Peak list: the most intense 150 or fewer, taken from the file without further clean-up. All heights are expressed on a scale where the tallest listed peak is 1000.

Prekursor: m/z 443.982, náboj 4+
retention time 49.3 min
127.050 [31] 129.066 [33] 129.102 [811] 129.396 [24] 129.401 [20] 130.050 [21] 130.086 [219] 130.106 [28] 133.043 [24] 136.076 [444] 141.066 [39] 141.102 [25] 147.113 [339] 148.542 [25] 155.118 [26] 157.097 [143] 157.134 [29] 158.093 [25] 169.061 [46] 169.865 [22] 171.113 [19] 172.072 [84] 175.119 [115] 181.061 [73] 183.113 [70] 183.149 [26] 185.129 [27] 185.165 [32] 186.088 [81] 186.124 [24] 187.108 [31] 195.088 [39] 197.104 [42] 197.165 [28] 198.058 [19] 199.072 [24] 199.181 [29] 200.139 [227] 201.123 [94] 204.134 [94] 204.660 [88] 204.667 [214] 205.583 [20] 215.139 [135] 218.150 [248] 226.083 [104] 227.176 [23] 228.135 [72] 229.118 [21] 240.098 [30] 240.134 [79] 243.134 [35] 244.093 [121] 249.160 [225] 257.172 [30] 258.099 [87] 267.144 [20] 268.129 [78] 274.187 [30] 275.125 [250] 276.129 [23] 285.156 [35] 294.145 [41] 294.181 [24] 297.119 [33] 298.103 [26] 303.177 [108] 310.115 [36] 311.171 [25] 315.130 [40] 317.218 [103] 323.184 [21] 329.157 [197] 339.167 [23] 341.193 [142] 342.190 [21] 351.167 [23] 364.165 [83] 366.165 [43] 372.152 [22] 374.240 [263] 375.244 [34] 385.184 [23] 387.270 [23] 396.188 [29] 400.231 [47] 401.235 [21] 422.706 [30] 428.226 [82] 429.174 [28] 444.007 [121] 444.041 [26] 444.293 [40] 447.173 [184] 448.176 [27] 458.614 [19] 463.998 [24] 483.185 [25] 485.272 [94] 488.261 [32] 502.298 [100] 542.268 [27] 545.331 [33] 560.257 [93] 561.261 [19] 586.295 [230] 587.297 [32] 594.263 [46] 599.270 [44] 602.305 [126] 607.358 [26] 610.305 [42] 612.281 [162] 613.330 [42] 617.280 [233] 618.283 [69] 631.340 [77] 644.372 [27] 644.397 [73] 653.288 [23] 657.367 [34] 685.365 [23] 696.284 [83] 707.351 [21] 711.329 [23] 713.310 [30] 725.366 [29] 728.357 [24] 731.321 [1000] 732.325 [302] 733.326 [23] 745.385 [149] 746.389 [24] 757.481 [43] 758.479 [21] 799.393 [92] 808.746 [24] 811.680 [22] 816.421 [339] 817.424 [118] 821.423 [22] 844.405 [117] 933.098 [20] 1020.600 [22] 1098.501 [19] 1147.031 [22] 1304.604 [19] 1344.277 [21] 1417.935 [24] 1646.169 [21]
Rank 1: HHGDLGNIIANEQGVAK
Confidence: 0.99
Modifications: none | Calculated monoisotopic mass: 1771.8965 Da | Matched intensity: 58% | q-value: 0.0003
Peak assignments:
- b7, 731.321
- y1-H2O, 129.102
- y8, 816.421
- y1, 147.113
- b7 isotope, 732.325
- y4, 374.240
- b2, 275.125
- y2, 218.150
- b6, 617.280
- y2-H2O, 200.139
- y1-NH3, 130.086
- b4, 447.173
- y7, 745.385
- internal-GV, 157.097
- internal-NE, 244.093
- y8 isotope, 817.424
- b8, 844.405
- internal-NE-H2O, 226.083
- y3, 317.218
- y5, 502.298
- y5-NH3, 485.272
- y2-NH3, 201.123
- b5, 560.257
- y8-NH3, 799.393
- internal-GN, 172.072
- internal-AN, 186.088
- y6, 631.340
- internal-NI, 228.135
- b6 isotope, 618.283
- b6-H2O, 599.270
- b7++, 366.165
- y6-H2O, 613.330
- internal-ANE, 315.130
- internal-HG, 195.088
- internal-HGD, 310.115
- internal-LGN, 285.156
- y4 isotope, 375.244
- internal-ANE-H2O, 297.119
- b8++, 422.706
- b7-H2O, 713.310
- internal-IA-CO, 157.134
- internal-II-CO, 199.181
- internal-NEQG, 429.174
- b4 isotope, 448.176
- internal-IA, 185.129
- internal-AN-CO, 158.093
- y7-NH3, 728.357
- y7 isotope, 746.389
- b2 isotope, 276.129
- b7 2nd isotope, 733.326
- internal-II, 227.176
- internal-NEQ, 372.152
- internal-DL, 229.118
- internal-LG, 171.113
- b5 isotope, 561.261

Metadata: The protein sample was treated with trypsin for digestion. Acquisition instrument: Q Exactive.